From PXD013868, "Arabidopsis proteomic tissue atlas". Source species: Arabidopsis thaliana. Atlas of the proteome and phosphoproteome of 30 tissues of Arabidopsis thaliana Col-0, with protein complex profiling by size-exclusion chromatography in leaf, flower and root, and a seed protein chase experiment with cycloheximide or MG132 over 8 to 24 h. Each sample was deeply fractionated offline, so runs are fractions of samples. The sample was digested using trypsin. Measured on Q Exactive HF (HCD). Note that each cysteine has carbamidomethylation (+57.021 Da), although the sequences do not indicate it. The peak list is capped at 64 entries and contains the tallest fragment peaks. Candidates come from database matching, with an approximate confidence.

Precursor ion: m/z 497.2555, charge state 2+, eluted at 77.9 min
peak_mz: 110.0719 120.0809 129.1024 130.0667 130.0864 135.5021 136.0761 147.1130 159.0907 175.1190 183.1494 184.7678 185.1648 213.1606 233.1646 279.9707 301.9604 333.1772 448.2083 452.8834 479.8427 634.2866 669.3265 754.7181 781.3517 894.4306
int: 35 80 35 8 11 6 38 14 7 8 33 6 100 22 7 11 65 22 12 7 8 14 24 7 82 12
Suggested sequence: VLFWDGEK (0.99)
PTMs: none; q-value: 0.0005
Peak assignments: 120.0809 = imm F, 129.1024 = y_1-H2O, 130.0864 = y_1-NH3, 147.1130 = y_1, 159.0907 = imm W, 185.1648 = a_2, 213.1606 = b_2, 333.1772 = y_3, 448.2083 = y_4, 634.2866 = y_5, 781.3517 = y_6, 894.4306 = y_7